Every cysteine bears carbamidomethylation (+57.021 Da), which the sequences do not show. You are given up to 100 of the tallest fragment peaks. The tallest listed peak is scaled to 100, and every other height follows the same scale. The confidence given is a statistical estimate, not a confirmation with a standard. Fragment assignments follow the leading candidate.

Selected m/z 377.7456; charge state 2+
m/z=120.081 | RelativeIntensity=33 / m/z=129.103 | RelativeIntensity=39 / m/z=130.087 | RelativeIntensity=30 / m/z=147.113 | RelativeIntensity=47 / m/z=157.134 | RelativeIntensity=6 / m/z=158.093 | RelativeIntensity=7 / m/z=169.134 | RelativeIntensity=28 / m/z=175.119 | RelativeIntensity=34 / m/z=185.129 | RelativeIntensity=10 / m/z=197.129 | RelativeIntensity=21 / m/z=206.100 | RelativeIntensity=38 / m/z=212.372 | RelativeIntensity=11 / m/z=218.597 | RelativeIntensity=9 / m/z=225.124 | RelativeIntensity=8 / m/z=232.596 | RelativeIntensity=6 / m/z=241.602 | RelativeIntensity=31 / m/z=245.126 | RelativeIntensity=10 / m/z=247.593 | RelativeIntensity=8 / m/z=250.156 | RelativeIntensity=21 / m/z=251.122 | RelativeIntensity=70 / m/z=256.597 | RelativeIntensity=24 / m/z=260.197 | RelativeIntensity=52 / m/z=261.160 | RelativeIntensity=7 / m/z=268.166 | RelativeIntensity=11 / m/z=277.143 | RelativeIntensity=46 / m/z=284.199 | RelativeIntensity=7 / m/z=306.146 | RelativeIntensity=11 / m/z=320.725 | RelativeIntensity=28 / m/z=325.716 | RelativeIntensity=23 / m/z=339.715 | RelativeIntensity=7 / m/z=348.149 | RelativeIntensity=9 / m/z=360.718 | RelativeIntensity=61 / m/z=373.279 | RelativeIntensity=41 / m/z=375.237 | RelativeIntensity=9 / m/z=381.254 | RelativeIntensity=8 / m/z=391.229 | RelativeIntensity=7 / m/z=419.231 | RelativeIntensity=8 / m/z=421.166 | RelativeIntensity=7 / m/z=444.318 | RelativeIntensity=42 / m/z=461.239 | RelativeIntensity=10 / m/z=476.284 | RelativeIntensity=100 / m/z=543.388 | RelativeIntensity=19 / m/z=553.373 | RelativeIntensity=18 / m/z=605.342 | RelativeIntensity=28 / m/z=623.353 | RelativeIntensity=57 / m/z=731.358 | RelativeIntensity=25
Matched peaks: {"147.113": "y1", "260.197": "y2", "373.279": "y3", "444.318": "y4", "543.388": "y5", "320.725": "y6^2+", "129.103": "y1-H2O", "130.087": "y1-NH3", "268.166": "internal-PVA", "284.199": "internal-VAL"}
First choice: NPVALLK, probability 99%
Modifications: none; Molecular formula: C35H63N9O9; Precursor mass error: +2.3 ppm; Share of listed intensity explained: 28%; Cleavages seen: 6 of 6; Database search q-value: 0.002; Observed mass: 753.477 Da

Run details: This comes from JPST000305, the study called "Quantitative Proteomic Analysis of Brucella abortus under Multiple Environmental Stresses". Taxon: Brucella abortus. Conditions of this sample: strain: 104-M; material: cells. Digestion: trypsin. Acquisition instrument: Q Exactive.